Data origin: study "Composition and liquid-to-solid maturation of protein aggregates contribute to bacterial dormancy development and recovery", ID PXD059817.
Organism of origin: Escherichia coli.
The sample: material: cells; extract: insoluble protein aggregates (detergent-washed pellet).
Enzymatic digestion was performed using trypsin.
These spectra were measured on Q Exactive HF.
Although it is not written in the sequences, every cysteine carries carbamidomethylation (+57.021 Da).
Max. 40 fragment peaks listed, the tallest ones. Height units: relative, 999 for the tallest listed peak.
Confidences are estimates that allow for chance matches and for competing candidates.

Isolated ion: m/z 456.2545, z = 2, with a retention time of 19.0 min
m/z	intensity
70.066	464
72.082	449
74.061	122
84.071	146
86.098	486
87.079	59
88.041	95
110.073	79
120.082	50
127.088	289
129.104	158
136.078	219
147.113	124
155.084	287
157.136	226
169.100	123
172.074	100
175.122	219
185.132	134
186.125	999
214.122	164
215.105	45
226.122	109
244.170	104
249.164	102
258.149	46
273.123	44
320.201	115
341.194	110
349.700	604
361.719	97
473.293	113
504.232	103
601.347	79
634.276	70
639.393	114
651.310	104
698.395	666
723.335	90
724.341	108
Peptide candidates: {"NVPQQVAR": "probable, 85%"}
Mods: none
Formula: C38H66N14O12
Error: -4.4 ppm
Explained intensity: 51%
Cleavages seen: 4 of 7
Source protein: NH(3)-dependent NAD(+) synthetase (nadE, Q8XDZ9)
Species: Escherichia coli
Measured neutral mass: 910.494 Da
Order not fixed by the main ion series: N1-V2, Q5-A7
Fragment assignments: 186.125 = a2, 698.395 = y6, 349.700 = y6^2, 70.066 = imm(P), 72.082 = imm(V), 175.122 = y1, 214.122 = b2, 473.293 = y4, 341.194 = y6-NH3^2, 226.122 = int(PQ), 601.347 = y5